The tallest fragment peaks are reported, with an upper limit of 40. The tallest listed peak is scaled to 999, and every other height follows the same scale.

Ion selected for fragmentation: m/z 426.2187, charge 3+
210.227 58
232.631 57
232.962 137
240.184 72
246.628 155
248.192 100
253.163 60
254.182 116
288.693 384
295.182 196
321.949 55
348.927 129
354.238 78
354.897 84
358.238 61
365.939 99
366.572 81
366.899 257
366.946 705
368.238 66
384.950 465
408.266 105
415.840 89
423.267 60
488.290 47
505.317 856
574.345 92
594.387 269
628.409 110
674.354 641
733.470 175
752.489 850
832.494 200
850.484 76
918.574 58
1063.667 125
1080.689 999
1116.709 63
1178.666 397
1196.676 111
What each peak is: b3^2 246.628; y5^2 253.163; b4-H3PO4^2 254.182; y3 295.182; y4 408.266; y5-NH3 488.290; y5 505.317; y6-H3PO4 574.345; b5-H3PO4 674.354
Peptide call: R(+6)R(+6)S(ph)LS(ph)PLGGR(+6)
Certainty: near certain
Mods: a heavy SILAC label on R1, a heavy SILAC label on R2, phosphorylation on S3, phosphorylation on S5 and a heavy SILAC label on R10; Chemical formula: C27[13C]18H85N19O19P2; Mass error: -0.4 ppm; Protein's organism: Homo sapiens; Order not fixed by the main ion series: R1-S3, L4-S5, G8-R10

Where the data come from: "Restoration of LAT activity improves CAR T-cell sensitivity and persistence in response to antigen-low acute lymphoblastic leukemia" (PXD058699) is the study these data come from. Sampled organism(s): Homo sapiens. Digestion of the proteins employed trypsin. Data acquired on Q Exactive HF-X. These are deconvoluted peaks, so an ion of higher charge, the precursor included, can appear at its 1+ m/z.